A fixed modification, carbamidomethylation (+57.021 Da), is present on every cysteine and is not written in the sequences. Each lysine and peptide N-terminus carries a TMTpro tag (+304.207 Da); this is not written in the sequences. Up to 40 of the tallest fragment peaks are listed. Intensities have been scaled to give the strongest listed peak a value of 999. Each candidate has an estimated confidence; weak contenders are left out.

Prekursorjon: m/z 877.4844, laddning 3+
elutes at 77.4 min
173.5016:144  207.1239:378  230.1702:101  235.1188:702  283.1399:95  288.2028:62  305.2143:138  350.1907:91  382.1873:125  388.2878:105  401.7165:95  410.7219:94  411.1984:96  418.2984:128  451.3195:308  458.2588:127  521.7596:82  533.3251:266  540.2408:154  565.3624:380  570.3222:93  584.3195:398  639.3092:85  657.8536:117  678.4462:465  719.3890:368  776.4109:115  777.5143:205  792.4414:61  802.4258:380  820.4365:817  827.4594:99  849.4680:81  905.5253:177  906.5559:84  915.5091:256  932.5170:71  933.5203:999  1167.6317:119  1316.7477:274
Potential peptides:
1. LDGETIPHFPANQEVLNK (confidence 0.99)
Molecular formula: C106[13C]14H190N26[15N]4O35
Error: -1.8 ppm
Explained intensity: 86%
Backbone bonds with an ion: 12 of 17
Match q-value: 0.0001
From protein: Adenylosuccinate synthetase isozyme 2 (Adss2, A6JGD7)
Taxon: Rattus norvegicus
Peaks accounted for: 933.5203 [b6], 820.4365 [b5], 235.1188 [internal PH], 678.4462 [y3], 584.3195 [b8^2], 802.4258 [b5-18], 565.3624 [y2], 207.1239 [internal PH-28], 719.3890 [b4], 451.3195 [y1], 1316.7477 [y9], 533.3251 [b2], 915.5091 [b6-18], 777.5143 [y4], 905.5253 [a6], 540.2408 [internal PANQE], 305.2143 [whole tag], 418.2984 [b1], 382.1873 [internal PHF], 1167.6317 [b8], 657.8536 [b9^2], 411.1984 [internal PANQ], 283.1399 [internal PAN], 639.3092 [internal PANQEV], 906.5559 [y5], 849.4680 [y12^2], 792.4414 [a5]

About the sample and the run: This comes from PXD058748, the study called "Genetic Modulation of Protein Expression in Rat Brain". Organism: Rattus norvegicus. Recorded for this sample: material: whole brain. Proteins were proteolysed with trypsin. How were the spectra acquired? On Orbitrap Fusion, using HCD.